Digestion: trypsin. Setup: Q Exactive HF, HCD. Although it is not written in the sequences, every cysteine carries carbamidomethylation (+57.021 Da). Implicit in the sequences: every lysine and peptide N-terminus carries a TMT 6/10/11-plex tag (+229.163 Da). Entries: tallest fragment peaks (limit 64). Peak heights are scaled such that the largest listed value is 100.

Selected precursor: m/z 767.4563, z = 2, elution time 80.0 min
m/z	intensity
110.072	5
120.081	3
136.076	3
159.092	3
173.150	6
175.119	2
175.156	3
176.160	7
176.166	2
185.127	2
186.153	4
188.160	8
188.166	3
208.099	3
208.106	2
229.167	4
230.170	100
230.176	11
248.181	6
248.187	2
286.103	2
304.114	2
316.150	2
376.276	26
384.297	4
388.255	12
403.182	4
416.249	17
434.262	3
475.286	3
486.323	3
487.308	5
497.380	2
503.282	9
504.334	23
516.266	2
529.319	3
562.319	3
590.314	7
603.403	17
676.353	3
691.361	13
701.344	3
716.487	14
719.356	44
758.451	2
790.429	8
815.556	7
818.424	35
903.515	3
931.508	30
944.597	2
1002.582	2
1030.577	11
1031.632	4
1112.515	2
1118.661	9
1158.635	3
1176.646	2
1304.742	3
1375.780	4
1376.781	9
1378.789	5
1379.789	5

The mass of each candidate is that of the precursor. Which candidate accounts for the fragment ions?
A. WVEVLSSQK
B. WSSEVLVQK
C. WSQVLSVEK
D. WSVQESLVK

B

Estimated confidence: 99%
Interpreted peaks:
| m/z | ion |
|---|---|
| 376.276 | y1 +K |
| 504.334 | y2 +Q |
| 603.403 | y3 +V |
| 716.487 | y4 +L |
| 815.556 | y5 +V |
| 944.597 | y6 +E |
| 1031.632 | y7 +S |
| 1118.661 | y8 +S |
| 416.249 | b1 +W |
| 503.282 | b2 +S |
| 590.314 | b3 +S |
| 719.356 | b4 +E |
| 818.424 | b5 +V |
| 931.508 | b6 +L |
| 1030.577 | b7 +V |
| 1158.635 | b8 +Q |
| 486.323 | y2-H2O |
| 487.308 | y2-NH3 |
| 701.344 | b4-H2O |
| 388.255 | a1 |
| 475.286 | a2 |
| 562.319 | a3 |
| 691.361 | a4 |
| 790.429 | a5 |
| 903.515 | a6 |
| 1002.582 | a7 |
| 758.451 | parent-H2O++ |
| 286.103 | SSE-H2O internal |
| 304.114 | SSE internal |
| 316.150 | SEV internal |
| 403.182 | SSEV internal |
| 159.092 | Imm-W |
| 230.170 | tag ion |